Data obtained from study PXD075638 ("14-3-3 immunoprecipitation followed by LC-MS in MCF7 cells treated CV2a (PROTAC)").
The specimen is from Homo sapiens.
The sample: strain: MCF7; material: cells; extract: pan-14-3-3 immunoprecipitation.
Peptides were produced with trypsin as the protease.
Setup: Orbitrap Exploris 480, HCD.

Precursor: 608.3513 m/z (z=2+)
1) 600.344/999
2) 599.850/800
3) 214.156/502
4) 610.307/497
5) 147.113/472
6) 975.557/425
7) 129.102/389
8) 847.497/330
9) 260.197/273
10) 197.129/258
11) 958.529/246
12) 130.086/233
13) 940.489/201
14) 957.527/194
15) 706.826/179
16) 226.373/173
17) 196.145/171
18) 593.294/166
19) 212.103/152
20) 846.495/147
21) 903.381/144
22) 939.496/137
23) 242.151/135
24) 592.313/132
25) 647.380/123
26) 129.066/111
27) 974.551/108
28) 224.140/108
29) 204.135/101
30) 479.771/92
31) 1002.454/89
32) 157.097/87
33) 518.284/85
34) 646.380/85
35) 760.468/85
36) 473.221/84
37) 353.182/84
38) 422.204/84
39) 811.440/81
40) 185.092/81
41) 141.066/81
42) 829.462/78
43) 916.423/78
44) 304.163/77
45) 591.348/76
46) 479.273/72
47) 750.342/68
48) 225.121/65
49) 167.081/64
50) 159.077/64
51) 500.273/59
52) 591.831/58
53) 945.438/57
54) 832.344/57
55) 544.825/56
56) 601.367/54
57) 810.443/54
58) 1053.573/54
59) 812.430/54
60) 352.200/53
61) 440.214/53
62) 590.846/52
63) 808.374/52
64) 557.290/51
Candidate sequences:
1. QIQSLKEEIK [very strong]
Mods: none; Bond coverage: 6 of 9; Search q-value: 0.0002; Source protein: Unconventional myosin-Vc (MYO5C, Q9NQX4); Protein positions: 1025-1034; Organism: Homo sapiens; Neutral mass: 1214.688 Da; Residues whose order the peaks leave open: Q1-I2, S4-L5
Peaks accounted for:
147.113  y1
260.197  y2
518.284  y4
646.380  y5
846.495  y7
974.551  y8
242.151  b2
129.102  y1-H2O
130.086  y1-NH3
500.273  y4-H2O
829.462  y7-NH3
957.527  y8-NH3
479.273  y8-NH3(2+)
224.140  b2-H2O
225.121  b2-NH3
352.200  b3-H2O
353.182  b3-NH3
440.214  b4-NH3
810.443  b7-NH3
214.156  a2
Likely also present: ASAPSPNAQVAC[+57.0215]DHC[+57.0215]LK (3+, m/z 609.28): b2 159.077, y4 557.290, y6 832.344, y7 903.381, y8 1002.454